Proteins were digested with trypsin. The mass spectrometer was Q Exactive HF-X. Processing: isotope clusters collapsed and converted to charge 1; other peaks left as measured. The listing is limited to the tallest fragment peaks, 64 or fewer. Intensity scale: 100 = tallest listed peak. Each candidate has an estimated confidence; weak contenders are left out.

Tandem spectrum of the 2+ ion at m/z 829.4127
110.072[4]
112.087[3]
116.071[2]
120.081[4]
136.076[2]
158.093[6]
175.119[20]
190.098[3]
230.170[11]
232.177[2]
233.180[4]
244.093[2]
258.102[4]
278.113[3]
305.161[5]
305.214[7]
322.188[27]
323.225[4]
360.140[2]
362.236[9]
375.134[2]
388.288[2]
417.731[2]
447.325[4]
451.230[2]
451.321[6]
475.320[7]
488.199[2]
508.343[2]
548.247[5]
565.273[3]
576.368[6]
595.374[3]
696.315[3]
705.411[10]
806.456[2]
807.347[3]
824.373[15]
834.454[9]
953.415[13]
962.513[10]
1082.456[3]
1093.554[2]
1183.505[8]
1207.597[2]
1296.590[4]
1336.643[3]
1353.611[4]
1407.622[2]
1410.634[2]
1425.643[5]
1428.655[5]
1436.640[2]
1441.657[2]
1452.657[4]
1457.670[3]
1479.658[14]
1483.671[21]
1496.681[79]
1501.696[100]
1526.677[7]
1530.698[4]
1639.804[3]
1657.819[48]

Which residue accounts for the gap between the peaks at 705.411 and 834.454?
Here the gap is 129.043, a match for glutamate (E) with its residue mass of 129.043.

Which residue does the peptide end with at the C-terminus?
Arginine, symbol R.

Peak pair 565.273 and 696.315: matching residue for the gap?
The interval measures 131.042 and matches methionine (M), residue mass 131.040.

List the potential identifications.
[TMTpro]-GITQ[Deamidated]EQMNEFR
Estimated probability: 99%

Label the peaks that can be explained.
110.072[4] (none)
112.087[3] (R-NH3 immonium)
116.071[2] (none)
120.081[4] (F immonium)
136.076[2] (none)
158.093[6] (y1-NH3)
175.119[20] (y1)
190.098[3] (none)
230.170[11] (none)
232.177[2] (none)
233.180[4] (none)
244.093[2] (none)
258.102[4] (none)
278.113[3] (none)
305.161[5] (y2-NH3)
305.214[7] (cleaved tag)
322.188[27] (y2)
323.225[4] (none)
360.140[2] (int(TQ[Deamidated]E))
362.236[9] (b1)
375.134[2] (int(MNE))
388.288[2] (none)
417.731[2] (none)
447.325[4] (a2)
451.230[2] (y3)
451.321[6] (none)
475.320[7] (b2)
488.199[2] (int(TQ[Deamidated]EQ))
508.343[2] (none)
548.247[5] (y4-NH3)
565.273[3] (y4)
576.368[6] (b3)
595.374[3] (none)
696.315[3] (y5)
705.411[10] (b4)
806.456[2] (a5)
807.347[3] (y6-NH3)
824.373[15] (y6)
834.454[9] (b5)
953.415[13] (y7)
962.513[10] (b6)
1082.456[3] (y8)
1093.554[2] (b7)
1183.505[8] (y9)
1207.597[2] (b8)
1296.590[4] (y10)
1336.643[3] (b9)
1353.611[4] (none)
1407.622[2] (none)
1410.634[2] (none)
1425.643[5] (none)
1428.655[5] (none)
1436.640[2] (none)
1441.657[2] (none)
1452.657[4] (none)
1457.670[3] (none)
1479.658[14] (none)
1483.671[21] (none)
1496.681[79] (none)
1501.696[100] (none)
1526.677[7] (none)
1530.698[4] (none)
1639.804[3] (none)
1657.819[48] (prec)

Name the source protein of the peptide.
Alpha-actinin-2 (ACTN2, P35609), residues 749 to 759.

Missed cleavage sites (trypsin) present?
It has none.

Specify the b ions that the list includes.
b1, b2, b3, b4, b5, b6, b7, b8 and b9.

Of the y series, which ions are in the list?
y1, y2, y3, y4, y5, y6, y7, y8, y9 and y10.